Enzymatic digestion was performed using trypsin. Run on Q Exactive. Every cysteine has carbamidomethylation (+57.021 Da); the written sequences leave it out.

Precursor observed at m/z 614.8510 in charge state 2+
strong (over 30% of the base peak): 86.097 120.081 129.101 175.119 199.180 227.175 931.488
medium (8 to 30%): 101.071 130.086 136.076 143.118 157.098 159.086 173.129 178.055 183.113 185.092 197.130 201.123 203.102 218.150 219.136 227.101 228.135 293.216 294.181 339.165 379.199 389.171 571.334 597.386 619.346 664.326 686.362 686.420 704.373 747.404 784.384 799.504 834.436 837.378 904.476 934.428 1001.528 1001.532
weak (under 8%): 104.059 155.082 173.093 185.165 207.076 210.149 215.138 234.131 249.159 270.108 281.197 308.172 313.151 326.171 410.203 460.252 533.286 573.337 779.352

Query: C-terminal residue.
That is lysine (K).

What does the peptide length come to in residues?
A total of 12 residues.

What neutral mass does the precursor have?
(m/z − 1.00728) × 2 = 1227.687 Da.

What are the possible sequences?
LLAPSGAPEVFK (high)

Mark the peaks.
* 86.10 = imm. L/I
* 120.08 = imm. F
* 129.10 = y1-18
* 130.09 = y1-17
* 199.18 = a2
* 227.18 = b2
* 294.18 = y2
* 313.15 = internal-APSG
* 326.17 = internal-PEV
* 410.20 = internal-PSGAP
* 619.35 = y5
* 747.40 = y7
* 834.44 = y8
* 931.49 = y9
Probably co-isolated: EVQALILSPTR (2+), giving y1 175.12, y4 460.25, y5 573.34, y6 686.42, y7 799.50